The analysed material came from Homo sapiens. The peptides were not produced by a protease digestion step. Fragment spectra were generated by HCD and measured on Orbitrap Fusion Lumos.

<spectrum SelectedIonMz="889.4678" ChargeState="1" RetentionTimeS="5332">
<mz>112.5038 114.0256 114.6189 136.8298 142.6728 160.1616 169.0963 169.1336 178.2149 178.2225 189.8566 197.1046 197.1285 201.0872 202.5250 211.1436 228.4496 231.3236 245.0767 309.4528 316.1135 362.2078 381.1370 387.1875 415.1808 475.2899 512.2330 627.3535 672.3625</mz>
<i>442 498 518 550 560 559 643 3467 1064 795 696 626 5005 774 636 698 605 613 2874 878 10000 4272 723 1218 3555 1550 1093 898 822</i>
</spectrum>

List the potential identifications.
{"DEAVLPVF": "high, 99%"}

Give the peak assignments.
* 362.2078 = y3
* 475.2899 = y4
* 245.0767 = b2
* 316.1135 = b3
* 415.1808 = b4
* 387.1875 = a4
* 169.1336 = internal-PV-28
* 197.1285 = internal-PV
* 201.0872 = internal-EA
* 211.1436 = internal-LP

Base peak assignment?
The signal at m/z 316.1135 is annotated b3: the first 3 residues (DEA), charge 1+.